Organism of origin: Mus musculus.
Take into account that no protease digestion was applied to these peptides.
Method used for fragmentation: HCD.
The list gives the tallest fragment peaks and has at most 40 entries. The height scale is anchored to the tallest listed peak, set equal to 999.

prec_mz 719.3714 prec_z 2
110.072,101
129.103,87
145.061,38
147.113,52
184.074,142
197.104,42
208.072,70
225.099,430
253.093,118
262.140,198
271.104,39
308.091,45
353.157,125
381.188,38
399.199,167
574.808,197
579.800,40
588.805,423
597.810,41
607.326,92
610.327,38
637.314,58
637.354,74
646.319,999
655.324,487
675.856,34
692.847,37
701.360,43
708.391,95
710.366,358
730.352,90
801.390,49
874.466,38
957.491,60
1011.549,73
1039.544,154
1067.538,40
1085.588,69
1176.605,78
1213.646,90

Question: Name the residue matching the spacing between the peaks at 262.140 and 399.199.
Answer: Delta = 137.059; match: histidine (H) (residue mass 137.059).

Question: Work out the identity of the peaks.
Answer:
| m/z | ion |
|---|---|
| 147.11 | y1 +K |
| 262.14 | y2 +D |
| 399.20 | y3 +H |
| 730.35 | y6 +PSF |
| 801.39 | y7 +A |
| 957.49 | y8 +R |
| 1085.59 | y9 +K |
| 1213.65 | y10 +Q |
| 607.33 | y10(2+) |
| 675.86 | y11(2+) +H |
| 225.10 | b2 +SH |
| 353.16 | b3 +Q |
| 637.35 | b5 +KR |
| 708.39 | b6 +A |
| 1039.54 | b9 +PSF |
| 1176.61 | b10 +H |
| 588.81 | b10(2+) |
| 646.32 | b11(2+) +D |
| 129.10 | y1-18 |
| 381.19 | y3-18 |
| 874.47 | b8-18 |
| 579.80 | b10-18(2+) |
| 637.31 | b11-18(2+) |
| 197.10 | a2 |
| 1011.55 | a9 |
| 710.37 | precursor-18(2+) |
| 253.09 | int(HD) |
| 110.07 | imm. H |

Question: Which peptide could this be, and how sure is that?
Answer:
- SHQKRAPSFHDK, 0.99

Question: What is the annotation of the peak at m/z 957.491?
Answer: The peak at m/z 957.491 comes from y8, that is, the last 8 residues (RAPSFHDK), charge 1+.

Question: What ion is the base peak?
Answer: You are looking at b11(2+) at m/z 646.319, which corresponds to the first 11 residues (SHQKRAPSFHD), charge 2+.

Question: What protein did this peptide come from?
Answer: Cytochrome c oxidase subunit 7B, mitochondrial (Cox7b, P56393), residues 25 to 36.